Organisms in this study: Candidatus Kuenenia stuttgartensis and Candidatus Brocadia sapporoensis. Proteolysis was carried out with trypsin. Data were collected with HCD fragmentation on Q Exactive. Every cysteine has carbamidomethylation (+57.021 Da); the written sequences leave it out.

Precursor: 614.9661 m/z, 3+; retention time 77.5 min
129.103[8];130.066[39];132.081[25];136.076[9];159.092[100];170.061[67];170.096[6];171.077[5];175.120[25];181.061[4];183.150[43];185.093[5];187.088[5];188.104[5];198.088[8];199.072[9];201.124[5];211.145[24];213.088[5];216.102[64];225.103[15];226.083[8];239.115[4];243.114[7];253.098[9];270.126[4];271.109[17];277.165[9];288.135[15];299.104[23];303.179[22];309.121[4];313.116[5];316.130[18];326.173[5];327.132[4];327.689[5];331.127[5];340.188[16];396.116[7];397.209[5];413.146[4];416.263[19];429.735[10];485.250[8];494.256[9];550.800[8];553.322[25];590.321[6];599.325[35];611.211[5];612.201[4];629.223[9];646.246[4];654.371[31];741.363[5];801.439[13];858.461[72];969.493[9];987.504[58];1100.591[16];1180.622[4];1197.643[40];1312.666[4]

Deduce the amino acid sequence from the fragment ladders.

At charge 3+, a precursor m/z of 614.9661 gives a neutral mass of 1841.876 Da.

y series, C-terminal end first, starting from the mass of water plus a proton (19.018):
y1 175.120: +156.102 = R
y2 303.179: +128.059 = Q
y3 416.263: +113.084 = L/I
y4 553.322: +137.059 = H
y5 654.371: +101.049 = T
y6 801.439: +147.068 = F
y7 858.461: +57.022 = G
y8 987.504: +129.043 = E
y9 1100.591: +113.087 = L/I
y10 1197.643: +97.052 = P
y11 1312.666: +115.023 = D
MH+ minus the last y ion: 530.22 = an unread stretch

b series, read from the N-terminus, beginning at a proton (1.007):
b2 316.130: +315.123 = perhaps E + W (order unknown)
b ion 646.246: +330.116 = an unread stretch

Across the two ladders, b 316.130 to the complement of y 1312.666: 215.10 = perhaps N + T, or Q + S (order unknown)

Combined: (315.123 Da)(215.10 Da)DPLEGFTHLQR. These steps give only the mass of each gap. I and L are not distinguished.

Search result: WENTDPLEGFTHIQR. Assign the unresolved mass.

315.123 Da is WE, whose residues add up to 315.122.
215.10 Da is NT, whose residues add up to 215.091.
The peptide's calculated mass is 1841.870 Da.

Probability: 0.99
Assigned peaks: 159.092 immonium W; 858.461 y_7; 987.504 y_8; 183.150 int PL-28; 1197.643 y_10; 599.325 y_10^2; 654.371 y_5; 553.322 y_4; 175.120 y_1; 211.145 int PL; 303.179 y_2; 416.263 y_3; 316.130 b_2; 340.188 int PLE; 1100.591 y_9; 288.135 a_2; 801.439 y_6; 429.735 y_7^2; 629.223 b_5-17; 277.165 y_4^2; 969.493 y_8-18; 494.256 y_8^2; 550.800 y_9^2; 485.250 y_8-18^2; 590.321 y_10-18^2; 213.088 int DP; 397.209 int PLEG; 313.116 int NTD-18; 326.173 int DPL; 185.093 int DP-28; 327.689 y_5^2; 331.127 int NTD; 413.146 b_3-17; 1312.666 y_11; 1180.622 y_10-17; 239.115 int TH; 646.246 b_5